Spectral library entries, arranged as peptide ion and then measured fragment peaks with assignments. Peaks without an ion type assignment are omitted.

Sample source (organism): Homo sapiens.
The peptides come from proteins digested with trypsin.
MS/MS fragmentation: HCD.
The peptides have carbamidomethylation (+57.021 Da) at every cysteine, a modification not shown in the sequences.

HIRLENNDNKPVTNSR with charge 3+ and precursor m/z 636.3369
110.072(9)(imm(H))  175.120(2)(y1)  223.157(11)(a2)  251.153(8)(b2)
407.254(2)(b3)  412.222(2)(internal PVTN)  477.245(9)(y4)  576.315(3)(y5)
649.383(3)(b5)  655.359(3)(y6-H2O)  656.346(4)(y6-NH3)  673.367(100)(y6)
763.427(2)(b6)  992.505(12)(b8)  1106.536(8)(b9)
Conf.: 99%